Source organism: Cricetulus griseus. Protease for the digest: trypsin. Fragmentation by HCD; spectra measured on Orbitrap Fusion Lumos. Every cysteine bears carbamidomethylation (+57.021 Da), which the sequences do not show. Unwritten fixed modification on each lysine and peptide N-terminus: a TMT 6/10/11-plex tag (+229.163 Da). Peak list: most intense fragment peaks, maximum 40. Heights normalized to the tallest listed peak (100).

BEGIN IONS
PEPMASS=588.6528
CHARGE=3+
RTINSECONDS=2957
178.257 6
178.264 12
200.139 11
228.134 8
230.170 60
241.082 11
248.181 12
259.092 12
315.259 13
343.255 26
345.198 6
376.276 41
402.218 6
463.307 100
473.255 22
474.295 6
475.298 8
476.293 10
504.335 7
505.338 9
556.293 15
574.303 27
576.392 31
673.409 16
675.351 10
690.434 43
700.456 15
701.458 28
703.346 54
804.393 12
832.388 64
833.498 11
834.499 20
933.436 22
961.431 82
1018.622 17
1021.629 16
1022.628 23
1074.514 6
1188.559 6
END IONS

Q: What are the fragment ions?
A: y1+ +K at 376.276, y2+ +S at 463.307, y3+ +L at 576.392, y4+ +N at 690.434, b1+ +D at 345.198, b2+ +G at 402.218, b3+ +A at 473.255, b4+ +T at 574.303, b5+ +E at 703.346, b6+ +E at 832.388, b7+ +E at 961.431, b8+ +I at 1074.514, b9+ +N at 1188.559, y4-NH3+ at 673.409, b4-H2O+ at 556.293, a5+ at 675.351, a6+ at 804.393, a7+ at 933.436, internal IN-CO at 200.139, internal IN at 228.134, internal EE-H2O at 241.082, internal EE at 259.092, intact tag at 230.170

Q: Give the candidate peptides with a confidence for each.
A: DGATEEEINLSK (very strong)